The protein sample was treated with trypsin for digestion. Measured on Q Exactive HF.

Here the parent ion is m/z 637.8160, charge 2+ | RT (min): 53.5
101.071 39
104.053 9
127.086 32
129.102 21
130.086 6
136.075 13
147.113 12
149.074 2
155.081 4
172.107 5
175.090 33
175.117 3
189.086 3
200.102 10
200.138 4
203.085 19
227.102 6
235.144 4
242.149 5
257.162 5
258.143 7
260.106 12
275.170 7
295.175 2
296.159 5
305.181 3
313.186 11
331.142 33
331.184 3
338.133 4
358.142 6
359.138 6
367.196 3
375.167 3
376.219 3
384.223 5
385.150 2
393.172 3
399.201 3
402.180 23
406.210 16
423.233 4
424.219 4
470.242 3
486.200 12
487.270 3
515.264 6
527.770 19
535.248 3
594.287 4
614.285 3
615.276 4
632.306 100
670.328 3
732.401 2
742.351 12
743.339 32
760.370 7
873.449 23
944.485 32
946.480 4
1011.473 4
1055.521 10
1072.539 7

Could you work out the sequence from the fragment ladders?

Precursor neutral mass is 1273.617 Da (m/z 637.8160, charge state 2+).

y fragments, read from the C-terminus, starting with one water and one proton (19.018):
y1 147.113: +128.095 = K
y2 275.170: +128.057 = Q
y3 406.210: +131.040 = M
y4 535.248: +129.038 = E
y5 632.306: +97.058 = P
y6 760.370: +128.064 = Q
y7 873.449: +113.079 = L/I
y8 944.485: +71.036 = A
y9 1072.539: +128.054 = Q
From the final y ion to the full peptide (MH+): 202.09 = possibly A + M, or T + T

The b ladder begins at 1.007 (a proton) and is read from the N-terminus:
b2 203.085: +202.078 = possibly A + M, or D + S, or T + T
b3 331.142: +128.057 = Q
b4 402.180: +71.038 = A
b5 515.264: +113.084 = L/I

Result: [gap 202.078]QALQPEMQK, incomplete where a mass is shown. L is written for L/I.

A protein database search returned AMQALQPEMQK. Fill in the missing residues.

AM weighs 202.078, for the gap of 202.078.
The whole peptide comes to 1273.616 Da, against 1273.617 measured.

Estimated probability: 0.99
Assignments: Imm-Q at 101.07 | Imm-M at 104.05 | y1-H2O at 129.10 | y1-NH3 at 130.09 | y1 at 147.11 | internal QA-CO at 172.11 | a2 at 175.09 | internal QA at 200.10 | b2 at 203.09 | internal PE at 227.10 | internal LQ at 242.15 | y2-H2O at 257.16 | y2-NH3 at 258.14 | internal MQ at 260.11 | y2 at 275.17 | internal QAL at 313.19 | b3 at 331.14 | internal PEM at 358.14 | b4-NH3 at 385.15 | b4 at 402.18 | y3 at 406.21 | internal QPEM at 486.20 | a5 at 487.27 | b5 at 515.26 | y9-H2O 2+ at 527.77 | y4 at 535.25 | y5-NH3 at 615.28 | y5 at 632.31 | y6-H2O at 742.35 | y6-NH3 at 743.34 | y6 at 760.37 | y7 at 873.45 | y8 at 944.49 | y9-NH3 at 1055.52 | y9 at 1072.54